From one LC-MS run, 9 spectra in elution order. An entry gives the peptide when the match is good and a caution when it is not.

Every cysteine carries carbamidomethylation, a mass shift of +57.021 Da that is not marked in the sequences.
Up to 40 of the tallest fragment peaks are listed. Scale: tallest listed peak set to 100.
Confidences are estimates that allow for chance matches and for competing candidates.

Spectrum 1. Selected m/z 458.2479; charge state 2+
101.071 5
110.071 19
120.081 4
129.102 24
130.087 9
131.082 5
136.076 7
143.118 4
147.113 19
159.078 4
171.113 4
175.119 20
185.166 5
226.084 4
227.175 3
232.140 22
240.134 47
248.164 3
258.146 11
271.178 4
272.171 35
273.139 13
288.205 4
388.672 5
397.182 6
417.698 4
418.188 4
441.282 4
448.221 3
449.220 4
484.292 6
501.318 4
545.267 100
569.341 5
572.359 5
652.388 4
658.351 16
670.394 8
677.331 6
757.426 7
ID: GTVIPTDGR [99%]
PTMs: none
Theoretical neutral mass: 914.4821 Da
Cleavages seen: 7 of 8
What each peak is:
a2 131.082
b2 159.078
y1 175.119
y2 232.140
b3-H2O 240.134
b3 258.146
y5^2+ 273.139
y4 448.221
y5 545.267
b6 569.341
y6 658.351
y7 757.426

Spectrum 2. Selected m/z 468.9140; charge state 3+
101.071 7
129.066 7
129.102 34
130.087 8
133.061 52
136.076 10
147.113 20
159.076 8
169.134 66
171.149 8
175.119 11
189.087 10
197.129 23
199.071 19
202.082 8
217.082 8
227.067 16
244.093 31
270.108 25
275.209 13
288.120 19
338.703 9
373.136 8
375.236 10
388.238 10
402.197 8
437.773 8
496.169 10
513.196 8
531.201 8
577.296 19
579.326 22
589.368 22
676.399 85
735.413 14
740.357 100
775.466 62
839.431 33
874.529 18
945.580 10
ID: no reliable match

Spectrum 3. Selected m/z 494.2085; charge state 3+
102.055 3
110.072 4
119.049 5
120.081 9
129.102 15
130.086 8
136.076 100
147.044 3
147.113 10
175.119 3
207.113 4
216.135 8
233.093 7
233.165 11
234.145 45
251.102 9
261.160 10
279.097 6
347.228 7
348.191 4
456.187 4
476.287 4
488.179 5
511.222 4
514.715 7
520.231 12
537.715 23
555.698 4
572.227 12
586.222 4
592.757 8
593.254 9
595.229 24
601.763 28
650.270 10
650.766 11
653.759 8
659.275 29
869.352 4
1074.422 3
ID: YDYAVAEQCPVK, carrying a calcium ion in place of two protons (+37.947 Da) at an undetermined site [40%] / something unlisted [60%]
What each peak is:
y1-H2O 129.102
y1-NH3 130.086
immonium Y 136.076
y1 147.113
a2 251.102
b2 279.097
y9-H2O^2+ 511.222
y9^2+ 520.231
y10-H2O^2+ 592.757
y10-NH3^2+ 593.254
y10^2+ 601.763
y11-H2O^2+ 650.270
y11-NH3^2+ 650.766
y11^2+ 659.275
y7 869.352

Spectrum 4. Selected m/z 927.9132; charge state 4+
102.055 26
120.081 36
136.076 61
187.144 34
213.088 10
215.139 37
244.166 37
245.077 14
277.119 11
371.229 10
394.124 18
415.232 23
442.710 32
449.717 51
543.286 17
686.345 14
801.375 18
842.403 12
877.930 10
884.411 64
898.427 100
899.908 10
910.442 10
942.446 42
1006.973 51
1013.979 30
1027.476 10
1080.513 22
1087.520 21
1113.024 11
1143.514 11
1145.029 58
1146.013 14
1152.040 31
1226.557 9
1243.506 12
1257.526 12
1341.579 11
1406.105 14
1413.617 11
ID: TLVGVSHTNEEVRNM(ox)AEEFEYDDEPDE(me)QGNPK [80%] / TLVGVSH(ox)TNEEVRNMAEEFEYDDEPDE(me)QGNPK [5%] / something unlisted [15%]
What each peak is for the first candidate:
immonium E 102.055
immonium F 120.081
immonium Y 136.076
a2 187.144
PD internal 213.088
b2 215.139
y2 244.166
DE internal 245.077
EF internal 277.119
b4 371.229
YDD internal 394.124
y4 415.232
y8^2+ 449.717
y5 543.286
y6 686.345
y7 801.375
b15^2+ 842.403
b16^2+ 877.930
y8 898.427
b17^2+ 942.446
b18^2+ 1006.973
y9 1027.476
b19^2+ 1080.513
b20^2+ 1145.029
b21^2+ 1226.557
y11 1257.526
b23^2+ 1341.579
b24^2+ 1406.105

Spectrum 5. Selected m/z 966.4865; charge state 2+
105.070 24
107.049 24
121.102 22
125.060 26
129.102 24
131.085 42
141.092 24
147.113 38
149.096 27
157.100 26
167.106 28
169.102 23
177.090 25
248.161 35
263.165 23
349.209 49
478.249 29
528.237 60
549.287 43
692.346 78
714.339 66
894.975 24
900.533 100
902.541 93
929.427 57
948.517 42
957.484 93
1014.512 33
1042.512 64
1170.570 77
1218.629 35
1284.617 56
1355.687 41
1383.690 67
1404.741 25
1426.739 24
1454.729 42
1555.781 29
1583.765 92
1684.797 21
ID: (fo)-DRIDSVSQLQNVAETTK [50%] / something unlisted [50%]
What each peak is:
y1-H2O 129.102
y1 147.113
y2 248.161
y3 349.209
y4 478.249
b4 528.237
y5 549.287
b12^2+ 692.346
b6 714.339
y16^2+ 894.975
b8 929.427
precursor-H2O^2+ 957.484
b9 1042.512
b10 1170.570
y11 1218.629
b11 1284.617
a12 1355.687
b12 1383.690
y13 1404.741
b13 1454.729
b14 1583.765
b15 1684.797

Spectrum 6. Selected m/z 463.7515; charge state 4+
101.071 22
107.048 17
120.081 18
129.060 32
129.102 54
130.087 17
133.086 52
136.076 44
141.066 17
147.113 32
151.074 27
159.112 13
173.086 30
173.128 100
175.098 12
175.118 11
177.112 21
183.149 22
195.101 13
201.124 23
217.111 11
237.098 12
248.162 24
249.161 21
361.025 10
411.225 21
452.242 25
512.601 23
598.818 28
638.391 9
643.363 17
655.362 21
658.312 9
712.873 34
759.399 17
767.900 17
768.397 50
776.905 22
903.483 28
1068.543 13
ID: VSLQDIKD(-h2o)FADKVYTK [45%] / VSLQDIKDFAD(-h2o)KVYTK [45%] / something unlisted [10%]
What each peak is for the first candidate:
immonium Q 101.071
immonium F 120.081
y1-H2O 129.102
y1-NH3 130.087
immonium Y 136.076
y1 147.113
a2 159.112
y2 248.162
y3 411.225
y10^2+ 598.818
y5 638.391
y11^2+ 655.362
y12^2+ 712.873
y13-H2O^2+ 767.900
y13-NH3^2+ 768.397
y13^2+ 776.905
y9 1068.543

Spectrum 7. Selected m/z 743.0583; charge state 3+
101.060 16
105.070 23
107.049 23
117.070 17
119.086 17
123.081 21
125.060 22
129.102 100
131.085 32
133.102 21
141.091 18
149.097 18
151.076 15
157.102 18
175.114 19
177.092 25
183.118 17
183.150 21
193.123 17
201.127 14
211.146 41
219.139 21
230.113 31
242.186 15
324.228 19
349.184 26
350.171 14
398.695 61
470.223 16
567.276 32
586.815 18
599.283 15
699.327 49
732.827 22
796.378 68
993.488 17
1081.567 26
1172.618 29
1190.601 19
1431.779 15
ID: KIPLLGPTLEDH(ox)TPPEDKPN [20%] / KIP(ox)LLGPTLEDHTPPEDKPN [10%] / KIPLLGP(ox)TLEDHTPPEDKPN [10%] / something unlisted [60%]
What each peak is for the first candidate:
y2 230.113
b2 242.186
IPL internal 324.228
y6^2+ 350.171
y7^2+ 398.695
PEDK internal 470.223
PPEDK internal 567.276
y6 699.327
y7 796.378
y18^2+ 993.488
b13 1431.779

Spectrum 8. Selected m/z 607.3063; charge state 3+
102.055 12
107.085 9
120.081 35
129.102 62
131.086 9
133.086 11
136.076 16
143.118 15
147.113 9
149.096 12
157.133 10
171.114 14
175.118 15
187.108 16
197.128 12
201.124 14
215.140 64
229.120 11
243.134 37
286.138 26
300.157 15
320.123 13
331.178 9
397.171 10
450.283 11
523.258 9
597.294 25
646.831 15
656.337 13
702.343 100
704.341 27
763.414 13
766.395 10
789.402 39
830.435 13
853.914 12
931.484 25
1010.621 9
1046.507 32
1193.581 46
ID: LEGIDVFDTKPLDS(fo)SR [45%] / LEGIDVFDTKPLDSS(fo)R [40%] / something unlisted [15%]
What each peak is for the first candidate:
immonium E 102.055
immonium F 120.081
GI-CO internal 143.118
GI internal 171.114
y1 175.118
ID-CO internal 201.124
a2 215.140
ID internal 229.120
b2 243.134
GID internal 286.138
b3 300.157
y10^2+ 597.294
y11^2+ 646.831
b12-NH3^2+ 656.337
y6 702.343
y12^2+ 704.341
y14^2+ 789.402
y7 830.435
y15^2+ 853.914
y8 931.484
y9 1046.507
y10 1193.581

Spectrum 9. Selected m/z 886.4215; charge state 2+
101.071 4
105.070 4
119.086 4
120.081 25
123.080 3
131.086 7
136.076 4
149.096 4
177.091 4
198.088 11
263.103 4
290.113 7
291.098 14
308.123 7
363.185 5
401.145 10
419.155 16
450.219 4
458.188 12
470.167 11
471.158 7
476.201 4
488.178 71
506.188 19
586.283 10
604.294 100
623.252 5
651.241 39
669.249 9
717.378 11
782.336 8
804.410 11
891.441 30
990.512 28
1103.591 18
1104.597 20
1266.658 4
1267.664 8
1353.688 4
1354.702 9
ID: (fo)-DFQSYIVSSLPGSTDK [90%]
PTMs: formylation on the N-terminus
Theoretical neutral mass: 1770.8312 Da
Cleavages seen: 11 of 15
What each peak is:
immonium Q 101.071
immonium F 120.081
immonium Y 136.076
a2 263.103
b2 291.098
y3 363.185
b3-H2O 401.145
b3 419.155
y4 450.219
PGSTD internal 458.188
b4-H2O 488.178
b4 506.188
y6-H2O 586.283
y6 604.294
b5-H2O 651.241
b5 669.249
y7 717.378
b6 782.336
y8 804.410
y9 891.441
y10 990.512
y11 1103.591
y11 isotope 1104.597
y12 1266.658
y13 1353.688

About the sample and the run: Organism of origin: Saccharomyces cerevisiae. Recorded for this sample: material: mitochondria. Cleavage enzyme: trypsin. The measurements were made on Orbitrap Exploris 480.